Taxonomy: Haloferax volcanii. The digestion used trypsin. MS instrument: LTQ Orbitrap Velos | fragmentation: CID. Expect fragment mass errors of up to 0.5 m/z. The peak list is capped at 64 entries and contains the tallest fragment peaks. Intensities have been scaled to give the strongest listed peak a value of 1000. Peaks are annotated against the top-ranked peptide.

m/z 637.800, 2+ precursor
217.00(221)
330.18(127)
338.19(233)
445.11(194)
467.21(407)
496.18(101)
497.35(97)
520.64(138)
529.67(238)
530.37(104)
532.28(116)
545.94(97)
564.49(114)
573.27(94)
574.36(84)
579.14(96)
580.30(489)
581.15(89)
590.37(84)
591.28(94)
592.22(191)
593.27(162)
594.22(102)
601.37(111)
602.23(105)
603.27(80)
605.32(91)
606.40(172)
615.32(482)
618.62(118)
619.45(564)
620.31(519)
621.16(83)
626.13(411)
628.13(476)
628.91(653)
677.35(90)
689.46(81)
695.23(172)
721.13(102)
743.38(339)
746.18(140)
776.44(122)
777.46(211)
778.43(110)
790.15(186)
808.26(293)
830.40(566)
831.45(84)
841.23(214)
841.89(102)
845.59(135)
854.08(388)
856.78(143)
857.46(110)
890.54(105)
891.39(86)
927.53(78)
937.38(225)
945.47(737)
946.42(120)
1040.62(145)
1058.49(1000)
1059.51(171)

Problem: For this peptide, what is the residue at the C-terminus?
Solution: Arginine [R].

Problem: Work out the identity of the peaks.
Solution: 338.19 y2 | 467.21 y3 | 580.30 y4 | 743.38 y5 | 830.40 y6 | 945.47 y7 | 1058.49 y8 | 217.00 b2 | 330.18 b3 | 445.11 b4 | 532.28 b5 | 695.23 b6 | 808.26 b7 | 937.38 b8 | 927.53 y7-H2O | 677.35 b6-H2O | 628.91 p-H2O++ | 581.15 y4 M+1 | 831.45 y6 M+1 | 946.42 y7 M+1 | 1059.51 y8 M+1

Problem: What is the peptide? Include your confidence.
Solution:
1. SELDSYIEYR (99%)